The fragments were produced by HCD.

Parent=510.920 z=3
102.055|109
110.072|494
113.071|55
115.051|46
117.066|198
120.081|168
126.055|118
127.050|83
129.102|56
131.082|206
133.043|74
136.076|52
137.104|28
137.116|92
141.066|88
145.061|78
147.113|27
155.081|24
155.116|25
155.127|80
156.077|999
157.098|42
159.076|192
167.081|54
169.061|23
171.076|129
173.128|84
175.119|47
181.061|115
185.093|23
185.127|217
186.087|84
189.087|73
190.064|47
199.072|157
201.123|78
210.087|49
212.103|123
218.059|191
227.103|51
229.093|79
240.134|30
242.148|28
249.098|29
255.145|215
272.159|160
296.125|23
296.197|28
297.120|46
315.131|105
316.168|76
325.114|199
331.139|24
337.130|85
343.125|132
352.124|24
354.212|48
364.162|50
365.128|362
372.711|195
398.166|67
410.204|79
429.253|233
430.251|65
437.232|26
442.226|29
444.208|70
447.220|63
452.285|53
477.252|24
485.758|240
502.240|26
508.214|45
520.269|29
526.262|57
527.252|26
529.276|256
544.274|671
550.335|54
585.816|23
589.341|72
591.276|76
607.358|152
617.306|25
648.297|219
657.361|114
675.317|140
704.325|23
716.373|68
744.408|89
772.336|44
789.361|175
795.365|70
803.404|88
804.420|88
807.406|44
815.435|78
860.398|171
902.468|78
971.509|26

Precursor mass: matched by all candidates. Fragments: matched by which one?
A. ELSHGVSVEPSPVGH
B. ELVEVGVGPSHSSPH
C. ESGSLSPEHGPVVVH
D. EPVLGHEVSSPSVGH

The peptide is ESGSLSPEHGPVVVH (C). In terms of matched b and y ions, the counts are 1 for A, 1 for B, 11 for C and 2 for D.

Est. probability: 0.90
Peaks accounted for: a1 = 102.055 | imm(H) = 110.072 | y1 = 156.077 | a2 = 189.087 | b2-H2O = 199.072 | y2 = 255.145 | int PVV = 296.197 | b4-H2O = 343.125 | y3 = 354.212 | int PEH = 364.162 | y7(2+) = 372.711 | y8(2+) = 437.232 | y9(2+) = 485.758 | y10-H2O(2+) = 520.269 | y10(2+) = 529.276 | y5 = 550.335 | y11(2+) = 585.816 | y6 = 607.358 | int PEHGPV = 617.306 | y7 = 744.408